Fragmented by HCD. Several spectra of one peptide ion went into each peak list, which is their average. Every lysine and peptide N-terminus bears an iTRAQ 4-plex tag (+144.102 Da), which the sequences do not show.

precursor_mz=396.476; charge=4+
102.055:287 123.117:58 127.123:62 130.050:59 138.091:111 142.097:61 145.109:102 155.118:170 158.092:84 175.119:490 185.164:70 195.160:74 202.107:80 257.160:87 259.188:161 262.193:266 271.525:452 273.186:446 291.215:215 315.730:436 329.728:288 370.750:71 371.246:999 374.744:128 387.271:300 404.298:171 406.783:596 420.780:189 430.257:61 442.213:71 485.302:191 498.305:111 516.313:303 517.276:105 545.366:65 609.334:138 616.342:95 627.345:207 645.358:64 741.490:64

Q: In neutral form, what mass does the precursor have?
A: Multiplying (m/z − 1.00728) by 4 gives a neutral mass of 1581.875 Da.

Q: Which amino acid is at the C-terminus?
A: Arginine (R).

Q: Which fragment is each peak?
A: 175.119 (y_1), 387.271 (y_3), 516.313 (y_4), 645.358 (y_5), 545.366 (b_2), 273.186 (b_2++), 329.728 (b_3++), 158.092 (y_1-NH3), 257.160 (y_2-NH3), 498.305 (y_4-H2O), 627.345 (y_5-H2O), 741.490 (b_4-H3PO4), 371.246 (b_4-H3PO4++), 420.780 (b_5-H3PO4++), 485.302 (b_6-H3PO4++), 102.055 (Imm-E), 145.109 (whole tag)

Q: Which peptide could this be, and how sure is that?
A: KQIT(ph)VEELVR (99%)

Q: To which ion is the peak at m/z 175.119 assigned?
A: m/z 175.119: y_1, the last residue (R), charge 1+.

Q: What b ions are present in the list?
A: b2 and b3.

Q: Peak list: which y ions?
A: y1, y3, y4 and y5.